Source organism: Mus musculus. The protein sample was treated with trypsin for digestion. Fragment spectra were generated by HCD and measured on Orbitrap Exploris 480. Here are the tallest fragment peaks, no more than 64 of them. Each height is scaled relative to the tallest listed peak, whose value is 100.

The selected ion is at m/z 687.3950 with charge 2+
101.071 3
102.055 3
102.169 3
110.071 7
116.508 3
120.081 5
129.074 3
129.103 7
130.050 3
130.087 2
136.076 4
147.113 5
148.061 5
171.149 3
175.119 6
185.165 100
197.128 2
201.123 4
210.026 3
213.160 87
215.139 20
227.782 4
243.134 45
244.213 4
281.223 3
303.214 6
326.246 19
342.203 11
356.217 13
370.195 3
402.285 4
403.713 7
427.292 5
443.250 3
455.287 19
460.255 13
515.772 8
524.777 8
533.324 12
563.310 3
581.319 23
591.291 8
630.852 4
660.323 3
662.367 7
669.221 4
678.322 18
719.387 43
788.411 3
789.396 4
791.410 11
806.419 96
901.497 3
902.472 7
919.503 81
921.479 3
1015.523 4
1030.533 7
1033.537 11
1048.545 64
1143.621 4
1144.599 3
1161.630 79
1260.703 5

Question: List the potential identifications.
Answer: LVLELSGEMVRK [0.99]

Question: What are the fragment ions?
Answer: 185.165 = a2, 806.419 = y7, 213.160 = b2, 919.503 = y8, 1161.630 = y10, 1048.545 = y9, 243.134 = int(LE), 719.387 = y6, 581.319 = y10 2+, 215.139 = int(LE-CO), 326.246 = b3, 455.287 = b4, 356.217 = int(LEL), 460.255 = y8 2+, 533.324 = y4, 342.203 = int(VLE), 524.777 = y9 2+, 515.772 = y9-H2O 2+, 1030.533 = y9-H2O, 662.367 = y5, 129.103 = y1-H2O, 902.472 = y8-NH3, 403.713 = y7 2+, 303.214 = y2, 427.292 = a4, 1260.703 = y11, 147.113 = y1, 789.396 = y7-NH3, 201.123 = int(LS), 402.285 = y3, 1143.621 = y10-H2O, 630.852 = y11 2+, 1144.599 = y10-NH3, 102.055 = imm E, 901.497 = y8-H2O, 788.411 = y7-H2O, 443.250 = int(LELS), 130.087 = y1-NH3

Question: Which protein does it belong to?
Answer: NADH dehydrogenase [ubiquinone] iron-sulfur protein 2, mitochondrial (Ndufs2, Q91WD5), residues 97 to 108.

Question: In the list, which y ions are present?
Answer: y1, y2, y3, y4, y5, y6, y7, y8, y9, y10 and y11.

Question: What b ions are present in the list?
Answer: b2, b3 and b4.

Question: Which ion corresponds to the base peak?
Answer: m/z 185.165 corresponds to a2, i.e. the first 2 residues (LV), charge 1+, minus CO.